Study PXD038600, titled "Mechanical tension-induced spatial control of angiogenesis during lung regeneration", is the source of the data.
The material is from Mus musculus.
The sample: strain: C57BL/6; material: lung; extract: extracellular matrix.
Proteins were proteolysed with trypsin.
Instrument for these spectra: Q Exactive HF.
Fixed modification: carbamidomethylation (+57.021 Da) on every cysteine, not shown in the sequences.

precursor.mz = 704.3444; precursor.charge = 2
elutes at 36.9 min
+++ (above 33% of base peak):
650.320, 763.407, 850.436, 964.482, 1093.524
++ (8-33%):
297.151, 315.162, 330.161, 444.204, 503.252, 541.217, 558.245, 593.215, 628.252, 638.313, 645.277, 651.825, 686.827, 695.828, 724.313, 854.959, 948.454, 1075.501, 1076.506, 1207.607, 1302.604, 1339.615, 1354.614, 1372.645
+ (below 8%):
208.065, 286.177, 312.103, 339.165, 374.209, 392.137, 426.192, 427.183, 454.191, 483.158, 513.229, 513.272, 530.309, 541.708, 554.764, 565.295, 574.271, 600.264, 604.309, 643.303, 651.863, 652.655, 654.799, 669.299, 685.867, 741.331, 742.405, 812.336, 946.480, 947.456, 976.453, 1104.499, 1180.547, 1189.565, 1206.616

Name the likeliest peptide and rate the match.
NSLENSLFEAQR
Match confidence: secure
Runners-up: none

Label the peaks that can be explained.
374.209 y3+, 503.252 y4+, 650.320 y5+, 763.407 y6+, 850.436 y7+, 964.482 y8+, 1093.524 y9+, 1206.616 y10+, 315.162 b3+, 444.204 b4+, 558.245 b5+, 645.277 b6+, 946.480 y8-H2O+, 947.456 y8-NH3+, 1075.501 y9-H2O+, 1076.506 y9-NH3+, 1189.565 y10-NH3+, 638.313 y11-H2O++, 297.151 b3-H2O+, 426.192 b4-H2O+, 427.183 b4-NH3+, 541.217 b5-NH3+, 628.252 b6-NH3+, 741.331 b7-NH3+, 695.828 parent-NH3++, 330.161 int SLE

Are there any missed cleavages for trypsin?
No site was missed.

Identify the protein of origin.
Ciliary rootlet coiled-coil protein 2 (Crocc2, F6XLV1), residues 812 to 823.

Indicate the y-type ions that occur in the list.
y3, y4, y5, y6, y7, y8, y9 and y10.

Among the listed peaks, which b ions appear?
b3, b4, b5 and b6.